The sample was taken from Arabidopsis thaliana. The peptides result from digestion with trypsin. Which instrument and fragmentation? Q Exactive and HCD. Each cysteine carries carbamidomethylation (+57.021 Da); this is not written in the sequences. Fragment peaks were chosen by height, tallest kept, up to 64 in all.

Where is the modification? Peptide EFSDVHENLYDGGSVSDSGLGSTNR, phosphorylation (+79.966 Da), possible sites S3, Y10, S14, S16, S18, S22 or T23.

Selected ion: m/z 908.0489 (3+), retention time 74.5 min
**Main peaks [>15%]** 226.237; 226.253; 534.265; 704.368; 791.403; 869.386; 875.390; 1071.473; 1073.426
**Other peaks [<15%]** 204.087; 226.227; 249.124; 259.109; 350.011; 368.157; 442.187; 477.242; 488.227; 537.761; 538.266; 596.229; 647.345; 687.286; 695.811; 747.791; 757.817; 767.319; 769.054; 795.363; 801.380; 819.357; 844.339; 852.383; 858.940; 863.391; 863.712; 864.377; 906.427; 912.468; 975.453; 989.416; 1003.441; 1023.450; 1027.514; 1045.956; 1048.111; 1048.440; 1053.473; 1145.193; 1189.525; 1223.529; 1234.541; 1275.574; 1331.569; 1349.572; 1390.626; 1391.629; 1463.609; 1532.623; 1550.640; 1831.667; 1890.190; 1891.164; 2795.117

The location is S16: EFSDVHENLYDGGSVS(ph)DSGLGSTNR. S16 fits y10 at 1073.426 and b14 at 1550.640; the alternative, S14, fails to. Evidence: y8 at 791.403 and y9 at 906.427. Fits S16. Does not fit S18. Supporting ion data: y10 at 1073.426, b10 at 1234.541 and b11 at 1349.572. Fit: S16, not Y10.

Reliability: near certain
Identified fragments: {"477.242": "y4", "534.265": "y5", "647.345": "y6", "704.368": "y7", "791.403": "y8", "906.427": "y9", "1073.426": "y10", "687.286": "y14++", "1223.529": "y23++", "844.339": "b7", "1071.473": "b9", "1234.541": "b10", "1349.572": "b11", "1463.609": "b13", "1550.640": "b14", "975.453": "y10-H3PO4", "488.227": "y10-H3PO4++", "537.761": "y11-H3PO4++", "1275.574": "y14-H3PO4", "1390.626": "y15-H3PO4", "695.811": "y15-H3PO4++", "259.109": "b2-H2O", "1053.473": "b9-H2O", "1331.569": "b11-H2O", "1532.623": "b14-H2O", "767.319": "b14-NH3++", "989.416": "b19-H3PO4++", "1045.956": "b20-H3PO4++", "249.124": "a2", "875.390": "prec-H3PO4+++", "538.266": "y11-H3PO4++ 13C", "1391.629": "y15-H3PO4 13C"}